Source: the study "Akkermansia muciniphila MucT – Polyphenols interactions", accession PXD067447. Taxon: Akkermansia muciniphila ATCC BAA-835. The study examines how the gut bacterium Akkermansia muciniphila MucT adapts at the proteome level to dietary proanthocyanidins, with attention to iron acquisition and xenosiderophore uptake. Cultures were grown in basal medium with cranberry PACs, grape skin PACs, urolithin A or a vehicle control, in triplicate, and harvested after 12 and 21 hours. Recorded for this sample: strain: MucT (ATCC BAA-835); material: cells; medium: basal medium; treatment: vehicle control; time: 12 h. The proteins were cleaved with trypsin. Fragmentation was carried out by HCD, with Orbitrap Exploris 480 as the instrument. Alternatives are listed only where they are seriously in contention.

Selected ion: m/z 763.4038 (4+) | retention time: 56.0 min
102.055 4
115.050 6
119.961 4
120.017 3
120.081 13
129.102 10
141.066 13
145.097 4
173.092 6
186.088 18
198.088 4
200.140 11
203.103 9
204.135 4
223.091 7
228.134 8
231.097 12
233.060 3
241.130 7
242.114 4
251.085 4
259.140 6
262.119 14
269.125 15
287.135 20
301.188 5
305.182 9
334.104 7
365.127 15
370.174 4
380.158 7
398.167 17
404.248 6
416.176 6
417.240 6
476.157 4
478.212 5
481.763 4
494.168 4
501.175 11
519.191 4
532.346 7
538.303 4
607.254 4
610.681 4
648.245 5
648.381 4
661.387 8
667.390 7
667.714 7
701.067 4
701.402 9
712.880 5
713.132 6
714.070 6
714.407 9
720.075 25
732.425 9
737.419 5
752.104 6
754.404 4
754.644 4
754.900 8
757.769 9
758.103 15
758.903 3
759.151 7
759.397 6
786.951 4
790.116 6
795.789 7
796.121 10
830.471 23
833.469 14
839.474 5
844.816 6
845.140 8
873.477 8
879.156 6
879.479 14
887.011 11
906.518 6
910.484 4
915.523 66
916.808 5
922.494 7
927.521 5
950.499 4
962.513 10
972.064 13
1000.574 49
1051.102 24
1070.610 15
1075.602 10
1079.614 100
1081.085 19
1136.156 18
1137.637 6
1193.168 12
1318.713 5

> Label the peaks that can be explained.
204.135 -> y2, 305.182 -> y3, 404.248 -> y4, 532.346 -> y5, 661.387 -> y6, 732.425 -> y7, 833.469 -> y8, 417.240 -> y8++, 962.513 -> y9, 481.763 -> y9++, 1075.602 -> y10, 538.303 -> y10++, 737.419 -> y13++, 786.951 -> y14++, 830.471 -> y15++, 887.011 -> y16++, 915.523 -> y17++, 610.681 -> y17+++, 972.064 -> y18++, 648.381 -> y18+++, 1000.574 -> y19++, 667.390 -> y19+++, 1051.102 -> y20++, 701.067 -> y20+++, 1079.614 -> y21++, 720.075 -> y21+++, 1136.156 -> y22++, 757.769 -> y22+++, 1193.168 -> y23++, 795.789 -> y23+++, 844.816 -> y24+++, 879.156 -> y25+++, 115.050 -> b2, 186.088 -> b3, 287.135 -> b4, 416.176 -> b5, 519.191 -> b6, 129.102 -> y1-H2O, 714.407 -> y7-H2O, 906.518 -> y17-H2O++, 1070.610 -> y21-H2O++, 269.125 -> b4-H2O, 398.167 -> b5-H2O, 501.175 -> b6-H2O, 648.245 -> b7-H2O, 259.140 -> a4, 758.903 -> precursor-H2O++++, 759.151 -> precursor-NH3++++, 145.097 -> int AT-CO, 173.092 -> int AT, 200.140 -> int NL-CO, 203.103 -> int TE-CO, 223.091 -> int CF-CO, 228.134 -> int NL, 231.097 -> int TE, 233.060 -> int EC, 251.085 -> int CF, 262.119 -> int FN, 334.104 -> int TEC, 365.127 -> int CFN, 478.212 -> int CFNL, 494.168 -> int ECFN, 102.055 -> Imm-E, 120.081 -> Imm-F, 758.103 -> y22+++ iso1, 759.397 -> precursor-NH3++++ iso1, 796.121 -> y23+++ iso1

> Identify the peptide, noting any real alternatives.
GGATECFNLGTGLGLSVREILETAEKVTGK, 99%

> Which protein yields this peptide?
UDP-glucose 4-epimerase (Amuc_1125, B2UR66), residues 244 to 273.